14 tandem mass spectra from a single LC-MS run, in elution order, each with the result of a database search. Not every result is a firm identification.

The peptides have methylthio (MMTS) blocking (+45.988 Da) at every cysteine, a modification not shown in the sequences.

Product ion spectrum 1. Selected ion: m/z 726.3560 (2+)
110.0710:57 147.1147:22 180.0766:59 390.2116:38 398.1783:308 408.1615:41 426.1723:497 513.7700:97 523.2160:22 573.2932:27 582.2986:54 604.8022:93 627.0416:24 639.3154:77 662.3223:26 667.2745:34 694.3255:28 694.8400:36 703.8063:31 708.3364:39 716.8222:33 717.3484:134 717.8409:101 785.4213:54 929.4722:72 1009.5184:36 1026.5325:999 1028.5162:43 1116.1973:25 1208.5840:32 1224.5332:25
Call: SSGGHPGSGPQLGTGR
Confidence: 0.90
Close rivals: n/a
Marked peaks:
y11: 1026.5325
b5: 426.1723
a5: 398.1783
precursor-H2O^2+: 717.3484
precursor-NH3^2+: 717.8409
y11^2+: 513.7700
y14^2+: 639.3154
y10: 929.4722
Imm-H: 110.0710
y8: 785.4213
y12^2+: 582.2986
b5-H2O: 408.1615
y4: 390.2116
y11-NH3: 1009.5184
b8: 667.2745
y12-H2O^2+: 573.2932
b6: 523.2160

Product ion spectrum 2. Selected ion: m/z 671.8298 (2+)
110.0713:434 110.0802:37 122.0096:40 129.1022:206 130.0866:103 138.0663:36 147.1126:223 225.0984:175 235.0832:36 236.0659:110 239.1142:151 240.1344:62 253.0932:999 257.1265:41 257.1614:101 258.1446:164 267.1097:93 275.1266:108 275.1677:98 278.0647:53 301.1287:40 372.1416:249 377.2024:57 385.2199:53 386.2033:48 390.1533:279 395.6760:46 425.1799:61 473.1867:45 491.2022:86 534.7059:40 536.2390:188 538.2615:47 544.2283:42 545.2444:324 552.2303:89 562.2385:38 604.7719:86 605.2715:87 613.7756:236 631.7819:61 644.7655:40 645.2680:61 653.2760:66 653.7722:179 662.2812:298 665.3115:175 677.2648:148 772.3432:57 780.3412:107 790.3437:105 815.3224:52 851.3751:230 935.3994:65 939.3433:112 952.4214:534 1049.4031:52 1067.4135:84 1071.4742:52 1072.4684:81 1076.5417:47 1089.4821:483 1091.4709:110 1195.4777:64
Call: HEEETQLVTEK
Confidence: 0.90
Close rivals: n/a
Marked peaks:
Imm-H: 110.0713
y1: 147.1126
y1-H2O: 129.1022
y2-H2O: 258.1446
a2: 239.1142
y1-NH3: 130.0866
b2: 267.1097
y3: 377.2024
y9: 1076.5417
Probable second peptide in the scan: DHHTADLCQQK, charge 2, m/z 671.29; its peaks: b2 253.0932, b3 390.1533, b4 491.2022, y4 552.2303, b5 562.2385, y5 665.3115, b6 677.2648, y6 780.3412, b7 790.3437, y7 851.3751, b8 939.3433, y8 952.4214, y9 1089.4821

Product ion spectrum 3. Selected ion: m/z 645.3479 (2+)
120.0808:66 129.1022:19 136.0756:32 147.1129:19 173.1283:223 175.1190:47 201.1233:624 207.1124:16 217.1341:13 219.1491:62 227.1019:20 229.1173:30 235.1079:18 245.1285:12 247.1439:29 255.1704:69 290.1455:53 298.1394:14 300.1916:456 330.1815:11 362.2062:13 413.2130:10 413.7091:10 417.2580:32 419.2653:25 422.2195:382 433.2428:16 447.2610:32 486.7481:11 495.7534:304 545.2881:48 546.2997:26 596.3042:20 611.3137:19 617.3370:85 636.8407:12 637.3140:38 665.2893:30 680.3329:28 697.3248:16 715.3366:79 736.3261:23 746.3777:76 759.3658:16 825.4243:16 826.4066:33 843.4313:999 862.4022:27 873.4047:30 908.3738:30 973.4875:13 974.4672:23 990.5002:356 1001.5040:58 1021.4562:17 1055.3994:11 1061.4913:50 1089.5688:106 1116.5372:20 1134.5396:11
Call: SLVFPEAENRK
Confidence: 0.99
Close rivals: n/a
Marked peaks:
y7: 843.4313
b2: 201.1233
b3: 300.1916
y7^2+: 422.2195
y8: 990.5002
y8^2+: 495.7534
a2: 173.1283
y9: 1089.5688
y5: 617.3370
y6: 746.3777
Imm-F: 120.0808
internal VF-CO: 219.1491
y9^2+: 545.2881
y7-NH3: 826.4066
b4: 447.2610
y3: 417.2580
internal VF: 247.1439
y4: 546.2997
a4: 419.2653
internal PE: 227.1019
y1-H2O: 129.1022
y1: 147.1129
y7-H2O: 825.4243
internal PEAENR: 697.3248
internal PEA: 298.1394
internal FP-CO: 217.1341
internal FP: 245.1285
y8-H2O^2+: 486.7481
y7-NH3^2+: 413.7091
y7-H2O^2+: 413.2130
Probable second peptide in the scan: DISTNYYASQK, charge 2, m/z 645.31; its peaks: b2 229.1173, y3 362.2062, y4 433.2428, y5 596.3042, y6 759.3658, y7 873.4047, y9 1061.4913

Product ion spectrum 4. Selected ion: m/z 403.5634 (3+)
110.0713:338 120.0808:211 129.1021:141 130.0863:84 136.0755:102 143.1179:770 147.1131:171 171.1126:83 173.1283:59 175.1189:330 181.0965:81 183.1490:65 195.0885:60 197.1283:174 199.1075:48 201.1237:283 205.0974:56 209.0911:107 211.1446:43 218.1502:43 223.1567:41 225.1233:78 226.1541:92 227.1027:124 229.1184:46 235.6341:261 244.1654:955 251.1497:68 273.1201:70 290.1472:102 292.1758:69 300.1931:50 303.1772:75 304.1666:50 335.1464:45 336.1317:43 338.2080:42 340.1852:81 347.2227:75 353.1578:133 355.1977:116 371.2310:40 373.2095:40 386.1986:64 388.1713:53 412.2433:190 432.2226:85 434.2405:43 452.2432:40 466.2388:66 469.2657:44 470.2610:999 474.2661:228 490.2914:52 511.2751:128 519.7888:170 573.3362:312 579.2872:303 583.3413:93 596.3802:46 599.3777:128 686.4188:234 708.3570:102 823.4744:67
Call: GITNHLVAIDR
Confidence: 0.99
Close rivals: n/a
Marked peaks:
a3: 244.1654
a2: 143.1179
Imm-H: 110.0713
y1: 175.1189
y5: 573.3362
internal ID-CO: 201.1237
y6: 686.4188
y4: 474.2661
y7^2+: 412.2433
y9^2+: 519.7888
internal TNH: 353.1578
y9-NH3^2+: 511.2751
y2: 290.1472
b2: 171.1126
y2-NH3: 273.1201
internal HL: 251.1497
y7: 823.4744
internal ITNH: 466.2388
b4: 386.1986
internal ID: 229.1184
internal TNH-H2O: 335.1464
y8^2+: 469.2657
internal HL-CO: 223.1567

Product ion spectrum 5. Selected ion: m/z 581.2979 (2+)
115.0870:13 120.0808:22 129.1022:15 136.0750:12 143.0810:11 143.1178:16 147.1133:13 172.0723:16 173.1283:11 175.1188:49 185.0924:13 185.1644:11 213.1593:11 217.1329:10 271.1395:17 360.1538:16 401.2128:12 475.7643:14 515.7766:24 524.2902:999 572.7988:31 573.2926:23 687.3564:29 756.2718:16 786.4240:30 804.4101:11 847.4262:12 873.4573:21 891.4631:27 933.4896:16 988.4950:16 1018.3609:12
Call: NGVMDTVQIGK
Confidence: 0.90
Close rivals: n/a
Marked peaks:
y8: 891.4631
y8-H2O: 873.4573
b3: 271.1395
b2: 172.0723
y1-H2O: 129.1022
y1: 147.1133

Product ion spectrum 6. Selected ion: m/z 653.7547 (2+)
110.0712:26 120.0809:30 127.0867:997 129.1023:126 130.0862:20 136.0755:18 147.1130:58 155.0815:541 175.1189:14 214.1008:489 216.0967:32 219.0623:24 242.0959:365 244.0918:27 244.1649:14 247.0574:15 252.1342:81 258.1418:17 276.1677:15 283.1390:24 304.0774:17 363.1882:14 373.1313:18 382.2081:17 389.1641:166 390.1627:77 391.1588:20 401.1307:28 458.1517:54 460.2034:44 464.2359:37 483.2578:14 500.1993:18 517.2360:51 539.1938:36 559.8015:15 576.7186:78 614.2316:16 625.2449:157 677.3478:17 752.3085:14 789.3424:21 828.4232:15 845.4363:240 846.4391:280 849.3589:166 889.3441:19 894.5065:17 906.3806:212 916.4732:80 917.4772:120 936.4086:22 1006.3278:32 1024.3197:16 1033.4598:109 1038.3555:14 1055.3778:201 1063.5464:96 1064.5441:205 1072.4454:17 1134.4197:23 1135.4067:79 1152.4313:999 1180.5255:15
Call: GPPCGPVNCNEK
Confidence: 0.99
Close rivals: n/a
Marked peaks:
y10: 1152.4313
a2: 127.0867
b2: 155.0815
y8: 906.3806
y9: 1055.3778
y7: 849.3589
y11^2+: 625.2449
y1-H2O: 129.1023
b3: 252.1342
y10-NH3: 1135.4067
y10^2+: 576.7186
y1: 147.1130
b5: 458.1517
y4: 539.1938
internal NE-CO: 216.0967
b4: 401.1307
internal NE: 244.0918
internal PC-CO: 219.0623
y10-H2O: 1134.4197
y1-NH3: 130.0862
internal PCGPV: 500.1993
y2-H2O: 258.1418
internal PCG: 304.0774
internal PC: 247.0574
y6: 752.3085
y9-NH3: 1038.3555

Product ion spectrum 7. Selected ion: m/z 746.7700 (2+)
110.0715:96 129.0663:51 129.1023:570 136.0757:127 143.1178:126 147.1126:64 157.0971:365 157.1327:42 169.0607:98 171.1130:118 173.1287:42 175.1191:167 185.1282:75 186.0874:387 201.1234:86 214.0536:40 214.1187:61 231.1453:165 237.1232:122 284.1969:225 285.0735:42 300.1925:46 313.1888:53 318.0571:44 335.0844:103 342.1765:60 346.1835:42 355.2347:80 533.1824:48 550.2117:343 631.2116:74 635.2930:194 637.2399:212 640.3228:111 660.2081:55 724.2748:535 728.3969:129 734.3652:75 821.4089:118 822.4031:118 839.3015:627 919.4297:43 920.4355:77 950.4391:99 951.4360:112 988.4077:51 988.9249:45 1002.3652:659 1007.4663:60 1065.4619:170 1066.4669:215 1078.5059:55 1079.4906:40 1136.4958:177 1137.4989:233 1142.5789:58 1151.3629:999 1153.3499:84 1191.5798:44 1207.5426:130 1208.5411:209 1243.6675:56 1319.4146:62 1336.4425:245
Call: GVGQCYDSSPCER
Confidence: 0.99
Close rivals: n/a
Marked peaks:
y9: 1151.3629
y8: 1002.3652
y7: 839.3015
a2: 129.1023
y6: 724.2748
internal GQ: 186.0874
b2: 157.0971
y4: 550.2117
y11: 1336.4425
y5: 637.2399
y1: 175.1191
Imm-Y: 136.0757
internal GQC: 335.0844
y10-H2O^2+: 631.2116
y11-NH3: 1319.4146
b3: 214.1187
b4: 342.1765
y11-NH3^2+: 660.2081
y4-NH3: 533.1824
Probable second peptide in the scan: GILAADESVGTMGNR, charge 2, m/z 745.87; its peaks: b2 171.1130, b3 284.1969, y3 346.1835, b4 355.2347, y6 635.2930, y7 734.3652, y9 950.4391, y10 1065.4619, y11 1136.4958, y12 1207.5426

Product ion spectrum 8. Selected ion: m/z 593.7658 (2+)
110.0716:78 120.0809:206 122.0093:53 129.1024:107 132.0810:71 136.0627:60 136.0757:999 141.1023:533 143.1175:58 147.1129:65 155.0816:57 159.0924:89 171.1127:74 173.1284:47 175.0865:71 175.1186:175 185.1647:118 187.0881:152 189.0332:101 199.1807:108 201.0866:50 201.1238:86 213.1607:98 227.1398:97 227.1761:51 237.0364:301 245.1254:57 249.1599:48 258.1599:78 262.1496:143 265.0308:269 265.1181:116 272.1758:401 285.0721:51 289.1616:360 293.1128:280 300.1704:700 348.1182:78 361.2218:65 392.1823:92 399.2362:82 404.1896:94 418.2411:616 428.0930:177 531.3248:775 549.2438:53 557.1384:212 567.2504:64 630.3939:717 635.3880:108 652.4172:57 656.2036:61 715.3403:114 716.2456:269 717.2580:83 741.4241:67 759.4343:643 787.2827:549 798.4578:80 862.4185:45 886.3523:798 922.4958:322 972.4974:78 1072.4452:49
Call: DCYEVLGVSR
Confidence: 0.99
Close rivals: n/a
Marked peaks:
Imm-Y: 136.0757
y5: 531.3248
y6: 630.3939
y7: 759.4343
y4: 418.2411
y8: 922.4958
a2: 237.0364
internal YE: 293.1128
b2: 265.0308
b4: 557.1384
b3: 428.0930
y1: 175.1186
y2: 262.1496
internal VL-CO: 185.1647
internal YE-CO: 265.1181
internal VL: 213.1607
internal YEV: 392.1823
internal LG: 171.1127
y7-H2O: 741.4241
y3: 361.2218
b5: 656.2036
internal LG-CO: 143.1175
y2-NH3: 245.1254

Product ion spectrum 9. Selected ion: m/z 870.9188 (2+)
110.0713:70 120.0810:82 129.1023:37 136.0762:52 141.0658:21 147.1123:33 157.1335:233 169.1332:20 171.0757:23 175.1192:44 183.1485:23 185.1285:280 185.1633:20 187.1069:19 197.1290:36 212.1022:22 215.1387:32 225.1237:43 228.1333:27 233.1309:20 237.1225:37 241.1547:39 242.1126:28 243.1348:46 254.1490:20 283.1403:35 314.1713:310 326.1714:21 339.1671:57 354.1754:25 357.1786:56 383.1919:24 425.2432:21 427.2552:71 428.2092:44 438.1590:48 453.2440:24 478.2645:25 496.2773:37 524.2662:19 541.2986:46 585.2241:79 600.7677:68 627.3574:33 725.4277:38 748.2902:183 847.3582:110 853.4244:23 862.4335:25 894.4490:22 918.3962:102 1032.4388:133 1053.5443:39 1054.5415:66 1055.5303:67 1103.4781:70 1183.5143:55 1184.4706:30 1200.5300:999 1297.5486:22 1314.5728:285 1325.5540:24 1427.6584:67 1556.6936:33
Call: AIELNPANAVYFCNR
Confidence: 0.99
Close rivals: n/a
Marked peaks:
y10: 1200.5300
b3: 314.1713
y11: 1314.5728
b2: 185.1285
a2: 157.1335
y5: 748.2902
y8: 1032.4388
y6: 847.3582
y7: 918.3962
Imm-F: 120.0810
y4: 585.2241
b4: 427.2552
y9: 1103.4781
y10^2+: 600.7677
y12: 1427.6584
internal ELN-H2O: 339.1671
internal ELN: 357.1786
Imm-Y: 136.0762
y3: 438.1590
b5: 541.2986
internal IE: 243.1348
y1: 175.1192
internal IE-H2O: 225.1237
internal NPA: 283.1403
y13: 1556.6936
internal IE-CO: 215.1387
internal LN: 228.1333
internal PANA: 354.1754
internal PANAV: 453.2440
internal NP: 212.1022
y11-NH3: 1297.5486
b5-NH3: 524.2662

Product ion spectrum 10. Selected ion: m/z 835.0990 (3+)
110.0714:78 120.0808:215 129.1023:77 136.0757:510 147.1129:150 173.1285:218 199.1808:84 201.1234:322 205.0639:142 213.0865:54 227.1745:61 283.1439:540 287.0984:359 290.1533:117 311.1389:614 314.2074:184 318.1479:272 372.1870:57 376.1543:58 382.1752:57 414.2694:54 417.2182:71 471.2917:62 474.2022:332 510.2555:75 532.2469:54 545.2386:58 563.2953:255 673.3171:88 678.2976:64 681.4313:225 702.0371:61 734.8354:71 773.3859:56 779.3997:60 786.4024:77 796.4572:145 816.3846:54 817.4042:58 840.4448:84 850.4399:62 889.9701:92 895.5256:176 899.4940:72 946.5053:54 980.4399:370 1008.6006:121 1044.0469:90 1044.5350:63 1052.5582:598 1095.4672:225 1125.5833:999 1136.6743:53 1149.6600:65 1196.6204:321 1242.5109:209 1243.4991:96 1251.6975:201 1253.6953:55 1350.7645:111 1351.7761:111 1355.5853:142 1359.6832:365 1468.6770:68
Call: DGNLPDIVNSGSLHEFLVNLHGR
Confidence: 0.60
Close rivals: n/a
Marked peaks:
y19^2+: 1052.5582
b3: 287.0984
Imm-F: 120.0808
y5-NH3^2+: 290.1533
y16^2+: 889.9701
y19-NH3^2+: 1044.0469
y15^2+: 840.4448
Imm-H: 110.0714
b4-H2O: 382.1752
y17^2+: 946.5053

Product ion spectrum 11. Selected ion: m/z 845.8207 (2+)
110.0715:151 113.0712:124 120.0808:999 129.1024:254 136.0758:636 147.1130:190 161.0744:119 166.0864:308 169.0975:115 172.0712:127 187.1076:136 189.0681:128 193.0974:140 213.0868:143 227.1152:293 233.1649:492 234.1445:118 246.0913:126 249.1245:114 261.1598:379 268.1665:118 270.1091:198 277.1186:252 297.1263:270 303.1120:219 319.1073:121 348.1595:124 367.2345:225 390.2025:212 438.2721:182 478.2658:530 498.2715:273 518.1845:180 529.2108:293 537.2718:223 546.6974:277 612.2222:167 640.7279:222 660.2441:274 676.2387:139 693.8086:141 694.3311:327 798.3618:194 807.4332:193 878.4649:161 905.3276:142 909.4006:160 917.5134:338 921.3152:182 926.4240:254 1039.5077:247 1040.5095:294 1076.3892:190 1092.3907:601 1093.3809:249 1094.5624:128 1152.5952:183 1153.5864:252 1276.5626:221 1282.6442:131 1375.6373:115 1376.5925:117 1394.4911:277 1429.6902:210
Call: DPGMGAM[+15.9949]GGMGGGMGGGMF
Confidence: 0.35
Close rivals: DPGMGAMGGM[+15.9949]GGGMGGGMF, probability 0.30; DPGMGAMGGMGGGM[+15.9949]GGGMF, probability 0.25
Too few site-determining ions to place the modification firmly.
Marked peaks, taking the likeliest candidate:
Imm-F: 120.0808
b13: 1092.3907
y1: 166.0864
b6: 529.2108
b17: 1394.4911
y2: 297.1263
internal GGMG: 303.1120
b3: 270.1091
b10: 921.3152
b2: 213.0868
b7: 676.2387
internal GGG: 172.0712
internal GMG: 246.0913

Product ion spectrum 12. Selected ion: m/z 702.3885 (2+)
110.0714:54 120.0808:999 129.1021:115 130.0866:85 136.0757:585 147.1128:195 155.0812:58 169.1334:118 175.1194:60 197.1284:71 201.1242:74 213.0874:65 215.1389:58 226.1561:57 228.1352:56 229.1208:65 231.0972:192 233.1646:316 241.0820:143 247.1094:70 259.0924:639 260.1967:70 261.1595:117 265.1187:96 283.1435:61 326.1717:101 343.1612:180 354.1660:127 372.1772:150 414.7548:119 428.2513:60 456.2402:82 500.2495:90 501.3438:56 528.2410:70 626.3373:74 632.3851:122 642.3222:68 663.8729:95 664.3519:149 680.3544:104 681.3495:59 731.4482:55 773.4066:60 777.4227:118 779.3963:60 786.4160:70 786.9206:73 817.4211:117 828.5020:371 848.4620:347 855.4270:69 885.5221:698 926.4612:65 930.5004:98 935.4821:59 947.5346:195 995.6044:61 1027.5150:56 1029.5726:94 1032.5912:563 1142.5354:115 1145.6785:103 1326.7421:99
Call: EEIFGPVMQILK
Confidence: 0.99
Close rivals: n/a
Marked peaks:
Imm-F: 120.0808
y8: 885.5221
b2: 259.0924
y9: 1032.5912
y7: 828.5020
internal IF-CO: 233.1646
y1: 147.1128
a2: 231.0972
b3: 372.1772
b2-H2O: 241.0820
b3-H2O: 354.1660
y5: 632.3851
y7^2+: 414.7548
internal PV-CO: 169.1334
internal IF: 261.1595
y1-H2O: 129.1021
y10: 1145.6785
y1-NH3: 130.0866
internal PV: 197.1284
y2: 260.1967
internal GP: 155.0812
y4: 501.3438
y6: 731.4482

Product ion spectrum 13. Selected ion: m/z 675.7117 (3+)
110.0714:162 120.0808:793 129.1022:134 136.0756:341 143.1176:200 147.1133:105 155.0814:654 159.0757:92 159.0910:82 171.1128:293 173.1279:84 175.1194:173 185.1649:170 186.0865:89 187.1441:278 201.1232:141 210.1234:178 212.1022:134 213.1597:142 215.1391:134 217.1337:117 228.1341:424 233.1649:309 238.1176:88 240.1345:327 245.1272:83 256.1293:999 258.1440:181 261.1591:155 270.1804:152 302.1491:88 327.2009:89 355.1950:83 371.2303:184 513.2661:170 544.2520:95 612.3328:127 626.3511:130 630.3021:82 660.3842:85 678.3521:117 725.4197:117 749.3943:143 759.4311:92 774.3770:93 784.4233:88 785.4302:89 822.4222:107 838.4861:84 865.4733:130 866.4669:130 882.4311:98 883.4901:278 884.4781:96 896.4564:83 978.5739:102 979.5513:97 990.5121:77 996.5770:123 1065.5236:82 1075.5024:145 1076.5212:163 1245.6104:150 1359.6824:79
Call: VAVIGAGVIGLSTALCIHER
Confidence: 0.75
Close rivals: n/a
Marked peaks:
b2: 171.1128
a2: 143.1176
y1: 175.1194
Imm-H: 110.0714
b3: 270.1804
y11: 1245.6104
y9: 1075.5024

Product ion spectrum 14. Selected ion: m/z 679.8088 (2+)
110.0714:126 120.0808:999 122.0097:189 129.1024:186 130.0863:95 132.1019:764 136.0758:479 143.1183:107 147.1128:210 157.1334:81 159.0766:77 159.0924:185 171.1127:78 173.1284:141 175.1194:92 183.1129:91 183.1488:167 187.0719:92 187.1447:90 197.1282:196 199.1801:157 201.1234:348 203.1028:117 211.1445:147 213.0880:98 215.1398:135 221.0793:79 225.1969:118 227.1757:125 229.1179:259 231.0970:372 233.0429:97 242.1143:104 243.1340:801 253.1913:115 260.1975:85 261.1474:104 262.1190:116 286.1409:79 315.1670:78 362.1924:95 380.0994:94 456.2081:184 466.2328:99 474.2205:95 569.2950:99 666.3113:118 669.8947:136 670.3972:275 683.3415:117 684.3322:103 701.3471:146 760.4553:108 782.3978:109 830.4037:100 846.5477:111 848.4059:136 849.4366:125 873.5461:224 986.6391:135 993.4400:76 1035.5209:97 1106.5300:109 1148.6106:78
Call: LDGTSLNFCTEL
Confidence: 0.90
Close rivals: n/a
Marked peaks:
Imm-F: 120.0808
y2-H2O: 243.1340
y1: 132.1019
internal TE: 231.0970
a2: 201.1234
b2: 229.1179
b5-H2O: 456.2081
b7: 701.3471
b8: 848.4059
b7-H2O: 683.3415
internal TE-CO: 203.1028
internal NF: 262.1190
y2: 261.1474
b8-H2O: 830.4037
b6-H2O: 569.2950
internal TE-H2O: 213.0880
y3: 362.1924
b5: 474.2205
b3: 286.1409
internal SLN: 315.1670
internal GT: 159.0766

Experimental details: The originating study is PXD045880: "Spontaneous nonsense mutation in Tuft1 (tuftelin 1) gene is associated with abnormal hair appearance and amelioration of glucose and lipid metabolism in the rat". Biological source: Rattus norvegicus. Conditions of this sample: strain: BXH6 recombinant inbred; material: liver; genotype: Tuft1 nonsense mutant. enzyme=trypsin. Spectra from Orbitrap Exploris 480, fragmentation method HCD.